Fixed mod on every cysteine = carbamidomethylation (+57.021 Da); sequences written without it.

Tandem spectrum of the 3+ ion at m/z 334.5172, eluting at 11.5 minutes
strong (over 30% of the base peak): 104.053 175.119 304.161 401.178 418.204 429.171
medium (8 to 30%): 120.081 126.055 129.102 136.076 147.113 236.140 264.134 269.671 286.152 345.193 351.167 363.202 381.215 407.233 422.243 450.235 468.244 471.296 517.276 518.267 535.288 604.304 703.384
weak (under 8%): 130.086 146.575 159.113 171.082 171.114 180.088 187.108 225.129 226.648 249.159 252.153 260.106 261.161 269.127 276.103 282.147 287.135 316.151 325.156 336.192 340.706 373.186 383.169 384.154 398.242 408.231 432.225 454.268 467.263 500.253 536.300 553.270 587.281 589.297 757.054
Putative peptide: (+42.01)-QKVSVNER (prob. 99%)
Modifications: acetylation on the N-terminus
Formula: C41H72N14O15
Explained intensity: 41%
Backbone bonds with an ion: 5 of 7
Source protein: Haptoglobin (HP, P00738)
Protein positions: 254-261
Precursor neutral mass: 1000.530 Da
Residues the ladder does not order: Q1-V3
What each peak is:
* 175.119 = y1
* 304.161 = y2
* 418.204 = y3
* 517.276 = y4
* 604.304 = y5
* 398.242 = b3
* 286.152 = y2-H2O
* 287.135 = y2-NH3
* 401.178 = y3-NH3
* 587.281 = y5-NH3
* 407.233 = y7-H2O^2
* 282.147 = b2-NH3
* 381.215 = b3-NH3
* 467.263 = b4-H2O
* 468.244 = b4-NH3
* 159.113 = internal VS-CO
* 187.108 = internal VS

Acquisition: Source species: Homo sapiens. Digested with trypsin. Fragmentation used: HCD.